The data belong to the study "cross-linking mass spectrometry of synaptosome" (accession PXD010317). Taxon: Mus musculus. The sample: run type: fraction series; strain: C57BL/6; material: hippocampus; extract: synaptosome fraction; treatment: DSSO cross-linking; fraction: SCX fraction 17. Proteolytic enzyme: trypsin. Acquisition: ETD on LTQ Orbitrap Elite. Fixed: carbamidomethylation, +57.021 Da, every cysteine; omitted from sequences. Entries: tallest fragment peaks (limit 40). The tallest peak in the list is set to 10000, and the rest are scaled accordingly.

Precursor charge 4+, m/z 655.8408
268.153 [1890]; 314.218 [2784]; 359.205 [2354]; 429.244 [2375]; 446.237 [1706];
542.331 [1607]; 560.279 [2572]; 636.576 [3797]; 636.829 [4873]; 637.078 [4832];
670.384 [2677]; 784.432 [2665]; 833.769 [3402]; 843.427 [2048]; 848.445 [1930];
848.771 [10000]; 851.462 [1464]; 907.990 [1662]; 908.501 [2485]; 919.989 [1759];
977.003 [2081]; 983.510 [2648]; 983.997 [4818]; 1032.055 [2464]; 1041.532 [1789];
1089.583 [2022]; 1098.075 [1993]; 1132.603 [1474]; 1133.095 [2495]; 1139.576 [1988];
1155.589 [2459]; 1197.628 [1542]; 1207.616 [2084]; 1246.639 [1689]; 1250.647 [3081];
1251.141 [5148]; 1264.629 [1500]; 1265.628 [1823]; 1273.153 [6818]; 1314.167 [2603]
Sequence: RTPPLGPMPNEDIDVSNLERLEK
Confidence: about even
Annotation: 1207.616 [c11]